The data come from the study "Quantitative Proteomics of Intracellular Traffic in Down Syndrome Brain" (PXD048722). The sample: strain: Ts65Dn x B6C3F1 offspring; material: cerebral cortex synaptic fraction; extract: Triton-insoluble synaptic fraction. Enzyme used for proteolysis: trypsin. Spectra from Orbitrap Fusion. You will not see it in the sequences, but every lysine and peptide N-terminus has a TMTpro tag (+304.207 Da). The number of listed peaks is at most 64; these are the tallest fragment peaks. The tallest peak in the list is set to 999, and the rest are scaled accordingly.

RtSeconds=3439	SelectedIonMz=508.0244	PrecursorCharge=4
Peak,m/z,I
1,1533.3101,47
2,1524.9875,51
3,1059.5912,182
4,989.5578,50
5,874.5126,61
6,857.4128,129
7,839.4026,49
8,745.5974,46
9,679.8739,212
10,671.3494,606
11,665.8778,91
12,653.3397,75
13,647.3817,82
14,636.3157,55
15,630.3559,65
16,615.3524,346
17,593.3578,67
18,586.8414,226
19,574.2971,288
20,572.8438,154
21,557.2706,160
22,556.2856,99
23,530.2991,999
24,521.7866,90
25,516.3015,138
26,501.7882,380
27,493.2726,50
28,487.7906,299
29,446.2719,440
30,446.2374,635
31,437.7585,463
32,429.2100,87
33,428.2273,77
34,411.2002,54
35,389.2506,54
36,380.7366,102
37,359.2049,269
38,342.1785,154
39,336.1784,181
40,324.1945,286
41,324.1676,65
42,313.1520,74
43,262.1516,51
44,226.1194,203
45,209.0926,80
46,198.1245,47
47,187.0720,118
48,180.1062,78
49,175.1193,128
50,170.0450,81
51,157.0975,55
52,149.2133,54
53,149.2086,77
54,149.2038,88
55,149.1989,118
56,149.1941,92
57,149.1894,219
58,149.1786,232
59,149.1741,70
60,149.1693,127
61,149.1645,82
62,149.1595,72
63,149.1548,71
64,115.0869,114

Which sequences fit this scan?
RADLNQGIGEPQSPSR
ID confidence: 0.99

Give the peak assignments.
b7^2 530.2991 | y4 446.2374 | y6 671.3494 | b5^2 437.7585 | b6^2 501.7882 | b9^2 615.3524 | y5 574.2971 | b3^2 324.1945 | y3 359.2049 | b8^2 586.8414 | b10^2 679.8739 | internal PQ 226.1194 | b7 1059.5912 | y6^2 336.1784 | y5-17 557.2706 | y3-17 342.1785 | y8 857.4128 | y1 175.1193 | internal AD 187.0720 | b4^2 380.7366 | y5-18 556.2856 | b7-17^2 521.7866 | y8^2 429.2100 | b3 647.3817 | y3^2 180.1062 | y4-18 428.2273 | y6-18 653.3397 | internal PQS 313.1520 | b3-17 630.3559 | b5 874.5126 | y2 262.1516 | b6-17^2 493.2726 | y8-18 839.4026 | internal PQ-28 198.1245

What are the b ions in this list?
b3, b4, b5, b6, b7, b8, b9 and b10.